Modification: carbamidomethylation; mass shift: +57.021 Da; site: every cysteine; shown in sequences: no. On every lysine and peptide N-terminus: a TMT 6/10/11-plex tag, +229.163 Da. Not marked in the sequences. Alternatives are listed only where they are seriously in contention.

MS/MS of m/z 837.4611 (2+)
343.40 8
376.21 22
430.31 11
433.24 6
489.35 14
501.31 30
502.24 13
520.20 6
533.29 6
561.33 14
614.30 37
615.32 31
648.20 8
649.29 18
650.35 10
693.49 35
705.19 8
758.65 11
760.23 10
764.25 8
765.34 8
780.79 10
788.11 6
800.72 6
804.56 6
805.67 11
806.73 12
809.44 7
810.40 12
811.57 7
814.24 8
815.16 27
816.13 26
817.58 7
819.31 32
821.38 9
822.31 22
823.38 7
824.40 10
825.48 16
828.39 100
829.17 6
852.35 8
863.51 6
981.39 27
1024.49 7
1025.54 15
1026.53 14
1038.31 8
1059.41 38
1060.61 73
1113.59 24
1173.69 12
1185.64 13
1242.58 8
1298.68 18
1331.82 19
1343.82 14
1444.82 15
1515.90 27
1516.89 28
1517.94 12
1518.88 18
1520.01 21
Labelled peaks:
y1 +K	376.21
y2 +L	489.35
y4 +GF	693.49
y5 +E	822.31
y8 +SGF	1113.59
y9 +Q[+0.9840]	1242.58
y10 +T	1343.82
b3 +TTQ[+0.9840]	561.33
b4 +S	648.20
b5 +G	705.19
b6 +F	852.35
b7 +E	981.39
b8 +G	1038.31
b9 +F	1185.64
b10 +L	1298.68
y5-H2O	804.56
a3	533.29
a6	824.40
p-H2O^2	828.39
y5+i	823.38
Interpretation: TTQ[+0.9840]SGFEGFLK [0.95]
Chemical formula: C71[13C]8H122N14[15N]2O23
Bonds covered: 10 of 10
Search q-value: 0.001
Taxon: Mus musculus

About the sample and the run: This one is from Mus musculus. The sample: material: liver; strain: Collaborative Cross inbred strains (mixed); mixed: 10 Collaborative Cross mice of both sexes plus pooled reference channel. Digestion was done with trypsin. Instrument used: Orbitrap Fusion Lumos. Fragmentation used: CID. MS2 resolution: low (0.5 m/z tolerance).